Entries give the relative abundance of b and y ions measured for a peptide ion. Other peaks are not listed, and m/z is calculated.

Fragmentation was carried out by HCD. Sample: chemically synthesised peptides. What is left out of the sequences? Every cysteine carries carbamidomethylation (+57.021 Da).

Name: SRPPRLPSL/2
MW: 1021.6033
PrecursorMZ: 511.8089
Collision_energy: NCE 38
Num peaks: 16
132.102 3 y1
219.134 4 y2
244.140 35 b2
297.677 21 b5(2+)
316.187 14 y3
341.193 2 b3
354.219 4 b6(2+)
390.242 18 y7(2+)
402.746 2 b7(2+)
429.271 2 y4
446.262 6 b8(2+)
468.293 2 y8(2+)
585.372 5 y5
594.347 1 b5
682.425 19 y6
779.477 100 y7

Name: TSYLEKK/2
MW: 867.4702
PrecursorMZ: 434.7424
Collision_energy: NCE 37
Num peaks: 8
147.113 100 y1
189.087 26 b2
275.208 60 y2
340.703 9 y5(2+)
404.250 18 y3
517.334 38 y4
680.398 29 y5
767.430 20 y6

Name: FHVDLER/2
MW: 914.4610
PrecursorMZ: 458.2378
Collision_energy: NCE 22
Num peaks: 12
175.119 5 y1
285.135 69 b2
304.162 1 y2
384.203 13 b3
384.704 72 y6(2+)
417.246 10 y3
499.230 3 b4
532.273 28 y4
612.314 1 b5
631.341 100 y5
741.357 3 b6
768.400 3 y6